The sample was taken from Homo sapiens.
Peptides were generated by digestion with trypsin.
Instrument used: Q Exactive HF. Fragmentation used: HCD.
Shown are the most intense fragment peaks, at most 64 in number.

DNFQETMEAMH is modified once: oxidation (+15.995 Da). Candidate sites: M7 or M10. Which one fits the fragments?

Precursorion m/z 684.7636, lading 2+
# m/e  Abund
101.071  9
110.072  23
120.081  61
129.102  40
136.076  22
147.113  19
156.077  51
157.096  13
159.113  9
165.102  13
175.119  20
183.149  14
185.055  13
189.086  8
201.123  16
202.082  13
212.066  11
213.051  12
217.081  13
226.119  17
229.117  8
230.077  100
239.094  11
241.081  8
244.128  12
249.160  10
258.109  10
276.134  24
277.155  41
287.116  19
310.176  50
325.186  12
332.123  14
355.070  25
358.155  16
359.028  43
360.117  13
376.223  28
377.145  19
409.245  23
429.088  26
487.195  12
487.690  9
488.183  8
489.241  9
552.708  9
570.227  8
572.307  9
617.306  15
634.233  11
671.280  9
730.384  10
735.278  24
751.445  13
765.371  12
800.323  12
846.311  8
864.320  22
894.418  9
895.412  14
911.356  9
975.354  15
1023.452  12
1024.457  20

y2 at 287.116 and y3 at 358.155 will fit M7 but will not fit M10. M7 bears the modification, and the peptide is DNFQETM(+15.99)EAMH.

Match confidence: confident, 99%
Peaks accounted for: {"101.071": "imm. Q", "110.072": "imm. H", "120.081": "imm. F", "156.077": "y1", "202.082": "a2", "212.066": "b2-H2O", "213.051": "b2-NH3", "230.077": "b2", "287.116": "y2", "358.155": "y3", "360.117": "b3-NH3", "377.145": "b3", "487.195": "y4", "487.690": "y8-H2O++", "570.227": "y9++", "634.233": "y5", "671.280": "y6-CH4SO", "735.278": "y6", "800.323": "y7-CH4SO", "846.311": "y7-H2O", "864.320": "y7", "975.354": "y8-NH3"}